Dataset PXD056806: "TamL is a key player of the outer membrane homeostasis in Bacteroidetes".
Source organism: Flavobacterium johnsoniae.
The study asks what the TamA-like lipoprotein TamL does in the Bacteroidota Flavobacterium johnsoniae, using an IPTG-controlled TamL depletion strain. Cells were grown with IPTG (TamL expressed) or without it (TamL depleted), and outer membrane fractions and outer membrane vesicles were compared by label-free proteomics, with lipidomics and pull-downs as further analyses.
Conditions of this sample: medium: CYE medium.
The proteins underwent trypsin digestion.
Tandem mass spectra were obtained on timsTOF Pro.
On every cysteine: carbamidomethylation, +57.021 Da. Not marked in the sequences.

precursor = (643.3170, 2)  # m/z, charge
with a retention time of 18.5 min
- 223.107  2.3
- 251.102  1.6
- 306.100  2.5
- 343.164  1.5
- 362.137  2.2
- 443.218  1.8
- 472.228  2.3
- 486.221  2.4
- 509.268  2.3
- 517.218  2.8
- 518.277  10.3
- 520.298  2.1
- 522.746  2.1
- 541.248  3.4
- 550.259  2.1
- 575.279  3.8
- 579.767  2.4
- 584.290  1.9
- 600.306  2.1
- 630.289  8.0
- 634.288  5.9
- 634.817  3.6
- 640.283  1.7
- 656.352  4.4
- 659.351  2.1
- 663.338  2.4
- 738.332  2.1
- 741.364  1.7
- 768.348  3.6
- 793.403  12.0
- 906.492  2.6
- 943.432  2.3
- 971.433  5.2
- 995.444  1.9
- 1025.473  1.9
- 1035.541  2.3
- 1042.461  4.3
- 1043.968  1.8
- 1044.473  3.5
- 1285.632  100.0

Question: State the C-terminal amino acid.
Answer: Lysine (K).

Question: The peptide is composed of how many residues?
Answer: It contains 11 residues.

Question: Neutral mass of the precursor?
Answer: The neutral mass is 1284.619 Da, from (m/z − 1.00728) × 2.

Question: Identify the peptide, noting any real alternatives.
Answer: SYELHHGFAPK (99%)

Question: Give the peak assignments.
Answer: 1285.632 prec, 793.403 y7, 518.277 y9(2+), 630.289 b5, 971.433 b8, 656.352 y6, 1042.461 b9, 634.817 prec-NH3(2+), 906.492 y8, 486.221 b8(2+), 1035.541 y9, 223.107 a2, 509.268 y9-H2O(2+), 362.137 b3-H2O, 251.102 b2

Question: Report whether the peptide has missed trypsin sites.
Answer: Count: 0.